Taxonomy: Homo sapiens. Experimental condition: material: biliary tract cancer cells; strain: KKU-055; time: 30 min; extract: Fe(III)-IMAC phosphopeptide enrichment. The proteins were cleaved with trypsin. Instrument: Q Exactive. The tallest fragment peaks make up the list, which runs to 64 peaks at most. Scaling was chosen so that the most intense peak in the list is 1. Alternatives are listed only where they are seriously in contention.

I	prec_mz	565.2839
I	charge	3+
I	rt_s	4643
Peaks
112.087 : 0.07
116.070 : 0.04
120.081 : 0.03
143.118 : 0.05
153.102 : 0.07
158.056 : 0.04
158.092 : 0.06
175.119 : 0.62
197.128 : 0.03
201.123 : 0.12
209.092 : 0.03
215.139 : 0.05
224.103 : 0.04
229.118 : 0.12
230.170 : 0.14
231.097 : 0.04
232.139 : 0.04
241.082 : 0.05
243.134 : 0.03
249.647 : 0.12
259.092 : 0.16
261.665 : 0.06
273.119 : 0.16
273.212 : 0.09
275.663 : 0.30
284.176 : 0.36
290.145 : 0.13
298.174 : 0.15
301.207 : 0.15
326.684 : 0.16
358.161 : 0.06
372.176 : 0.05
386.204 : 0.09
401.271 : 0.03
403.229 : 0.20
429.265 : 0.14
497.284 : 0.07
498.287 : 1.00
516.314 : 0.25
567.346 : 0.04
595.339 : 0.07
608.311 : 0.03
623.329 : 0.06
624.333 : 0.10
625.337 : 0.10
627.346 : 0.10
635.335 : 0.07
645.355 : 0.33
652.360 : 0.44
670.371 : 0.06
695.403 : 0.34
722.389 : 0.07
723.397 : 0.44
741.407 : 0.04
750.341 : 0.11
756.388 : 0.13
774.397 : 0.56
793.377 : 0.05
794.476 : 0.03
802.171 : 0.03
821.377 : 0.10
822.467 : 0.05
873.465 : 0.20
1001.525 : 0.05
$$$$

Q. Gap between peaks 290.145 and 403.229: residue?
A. Spacing 113.084 -> leucine or isoleucine (L/I), residue mass 113.084.

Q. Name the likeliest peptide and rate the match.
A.
1. [+229.1629]-AQS[+79.9663]PGAVEEILDR (99%)

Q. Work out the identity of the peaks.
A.
112.087	R-NH3 immonium
158.092	y1-NH3
175.119	y1
201.123	VE-CO internal
215.139	EI-CO internal
229.118	VE internal
230.170	intact tag
231.097	EE-CO internal
241.082	EE-H2O internal
243.134	EI internal
259.092	EE internal
273.119	y2-NH3
273.212	a1
290.145	y2
301.207	b1
358.161	VEE internal
372.176	EEI internal
386.204	y3-NH3
401.271	a2
403.229	y3
429.265	b2
498.287	b3-H3PO4
516.314	y4
595.339	b4-H3PO4
627.346	y5-H2O
645.355	y5
652.360	b5-H3PO4
723.397	b6-H3PO4
750.341	b5
756.388	y6-H2O
774.397	y6
793.377	a6
821.377	b6
822.467	b7-H3PO4
873.465	y7
1001.525	y9